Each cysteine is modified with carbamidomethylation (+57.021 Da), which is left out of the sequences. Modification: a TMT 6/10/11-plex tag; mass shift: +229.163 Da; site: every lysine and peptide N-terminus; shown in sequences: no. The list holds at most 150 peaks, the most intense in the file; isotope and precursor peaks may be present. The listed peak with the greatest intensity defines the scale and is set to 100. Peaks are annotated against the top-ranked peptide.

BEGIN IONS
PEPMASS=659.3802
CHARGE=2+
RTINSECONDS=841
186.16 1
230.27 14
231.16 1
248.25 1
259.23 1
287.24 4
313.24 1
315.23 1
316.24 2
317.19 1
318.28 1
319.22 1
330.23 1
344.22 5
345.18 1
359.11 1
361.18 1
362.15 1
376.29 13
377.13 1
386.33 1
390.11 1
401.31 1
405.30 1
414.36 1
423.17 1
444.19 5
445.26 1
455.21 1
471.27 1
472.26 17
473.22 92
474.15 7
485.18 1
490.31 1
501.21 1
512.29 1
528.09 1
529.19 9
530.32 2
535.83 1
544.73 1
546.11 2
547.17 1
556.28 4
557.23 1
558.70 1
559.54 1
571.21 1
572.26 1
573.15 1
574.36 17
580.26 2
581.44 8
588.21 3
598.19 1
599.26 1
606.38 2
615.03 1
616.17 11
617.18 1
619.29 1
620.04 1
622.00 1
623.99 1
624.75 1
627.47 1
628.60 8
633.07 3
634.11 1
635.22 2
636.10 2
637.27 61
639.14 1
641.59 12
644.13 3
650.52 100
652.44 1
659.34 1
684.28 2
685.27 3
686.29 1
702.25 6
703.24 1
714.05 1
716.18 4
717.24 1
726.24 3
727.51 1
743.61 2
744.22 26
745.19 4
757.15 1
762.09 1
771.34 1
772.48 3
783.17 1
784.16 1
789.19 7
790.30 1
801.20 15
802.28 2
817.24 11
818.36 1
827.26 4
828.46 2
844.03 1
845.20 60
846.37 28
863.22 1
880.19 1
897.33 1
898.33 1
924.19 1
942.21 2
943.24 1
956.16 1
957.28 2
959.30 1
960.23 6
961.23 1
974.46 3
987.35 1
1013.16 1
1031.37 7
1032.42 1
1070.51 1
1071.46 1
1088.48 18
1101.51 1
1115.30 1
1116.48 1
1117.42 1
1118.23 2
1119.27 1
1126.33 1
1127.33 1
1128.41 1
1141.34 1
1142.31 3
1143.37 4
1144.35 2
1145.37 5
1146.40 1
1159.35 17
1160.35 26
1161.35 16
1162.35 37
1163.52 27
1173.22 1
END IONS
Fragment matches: 376.29 [y1 +K] | 473.22 [y2 +P] | 574.36 [y3 +T] | 702.25 [y4 +Q] | 789.19 [y5 +S] | 974.46 [y7 +QG] | 1031.37 [y8 +G] | 287.24 [b1 +G] | 344.22 [b2 +G] | 472.26 [b3 +Q] | 529.19 [b4 +G] | 616.17 [b5 +S] | 744.22 [b6 +Q] | 845.20 [b7 +T] | 556.28 [y3-18] | 685.27 [y4-17] | 772.48 [y5-17] | 726.24 [b6-18] | 827.26 [b7-18] | 316.24 [a2] | 444.19 [a3] | 588.21 [a5] | 716.18 [a6] | 817.24 [a7] | 650.52 [prec-18(2+)] | 377.13 [y1+i] | 474.15 [y2+i] | 530.32 [b4+i] | 557.23 [y3-18+i] | 617.18 [b5+i] | 686.29 [y4-17+i] | 703.24 [y4+i] | 745.19 [b6+i] | 790.30 [y5+i] | 828.46 [b7-18+i] | 1032.42 [y8+i]
Call: GGQGSQTPK
Certainty: 99%
Other candidates: none close
PTMs: only the fixed ones; Chemical formula: C50[13C]8H98N14[15N]2O18; Theoretical neutral mass: 1316.7454 Da; Error: +0.3 ppm; Intensity explained: 53%; Backbone bonds with an ion: 8 of 8; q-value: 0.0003; Species: Mus musculus

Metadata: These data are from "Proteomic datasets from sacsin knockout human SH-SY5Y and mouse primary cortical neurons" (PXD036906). Biological source: Mus musculus. Digestion enzyme: trypsin. Fragmentation used: CID. The fragment scans are low resolution (about ±0.5 m/z).